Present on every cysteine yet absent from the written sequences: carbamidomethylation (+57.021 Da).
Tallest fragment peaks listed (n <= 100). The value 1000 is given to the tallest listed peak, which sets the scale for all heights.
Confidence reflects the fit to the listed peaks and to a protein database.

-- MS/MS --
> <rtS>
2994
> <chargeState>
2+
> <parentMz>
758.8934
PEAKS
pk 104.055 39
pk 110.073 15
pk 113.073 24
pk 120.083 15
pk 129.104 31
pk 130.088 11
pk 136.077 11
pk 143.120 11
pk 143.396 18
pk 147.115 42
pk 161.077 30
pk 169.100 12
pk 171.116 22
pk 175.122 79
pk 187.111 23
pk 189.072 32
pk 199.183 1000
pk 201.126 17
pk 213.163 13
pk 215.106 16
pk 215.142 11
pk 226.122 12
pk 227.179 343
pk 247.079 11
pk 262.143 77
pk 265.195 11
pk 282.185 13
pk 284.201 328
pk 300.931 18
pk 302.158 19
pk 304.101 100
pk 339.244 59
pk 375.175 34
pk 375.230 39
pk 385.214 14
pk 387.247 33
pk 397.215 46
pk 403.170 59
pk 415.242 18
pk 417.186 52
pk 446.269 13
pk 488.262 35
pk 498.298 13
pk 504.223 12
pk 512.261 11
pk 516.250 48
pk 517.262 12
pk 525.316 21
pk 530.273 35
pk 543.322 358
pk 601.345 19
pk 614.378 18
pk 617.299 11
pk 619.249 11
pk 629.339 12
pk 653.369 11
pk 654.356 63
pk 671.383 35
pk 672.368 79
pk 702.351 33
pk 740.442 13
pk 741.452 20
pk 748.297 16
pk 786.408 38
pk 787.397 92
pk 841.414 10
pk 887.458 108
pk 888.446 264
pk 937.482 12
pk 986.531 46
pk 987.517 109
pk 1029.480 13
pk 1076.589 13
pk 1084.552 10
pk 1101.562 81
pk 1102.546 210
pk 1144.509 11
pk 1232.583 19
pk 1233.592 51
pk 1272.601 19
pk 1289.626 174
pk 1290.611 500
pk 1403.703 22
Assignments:
* 147.115 = y1
* 262.143 = y2
* 375.230 = y3
* 446.269 = y4
* 543.322 = y5
* 672.368 = y6
* 787.397 = y7
* 888.446 = y8
* 987.517 = y9
* 1102.546 = y10
* 1233.592 = y11
* 617.299 = y11++
* 1290.611 = y12
* 1403.703 = y13
* 702.351 = y13++
* 227.179 = b2
* 284.201 = b3
* 415.242 = b4
* 530.273 = b5
* 629.339 = b6
* 129.104 = y1-H2O
* 130.088 = y1-NH3
* 525.316 = y5-H2O
* 654.356 = y6-H2O
* 1272.601 = y12-H2O
* 512.261 = b5-H2O
* 199.183 = a2
* 387.247 = a4
* 601.345 = a6
* 143.120 = int. IG-CO
* 161.077 = int. GM-CO
* 169.100 = int. PA
* 171.116 = int. IG
* 187.111 = int. DV-CO
* 189.072 = int. GM
* 201.126 = int. VT
* 215.106 = int. DV
* 247.079 = int. MD
* 282.185 = int. PAL
* 302.158 = int. IGM
* 304.101 = int. GMD
* 397.215 = int. PALD
* 403.170 = int. GMDV
* 417.186 = int. IGMD
* 104.055 = immonium M
Match: IIGMDVTDQ[Deamidated]PALDK 0.95
Chemical formula: C65H109N15O24S
Precursor error: +15.3 ppm
Matched intensity: 80%
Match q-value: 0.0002
Protein's organism: Brochothrix thermosphacta

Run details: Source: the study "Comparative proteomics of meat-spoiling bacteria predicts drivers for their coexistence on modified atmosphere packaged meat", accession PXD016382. The sample: material: bacterial cells; medium: meat simulation medium; time: exponential growth phase. The protease here was trypsin. Run on Q Exactive HF-X, fragmented with HCD.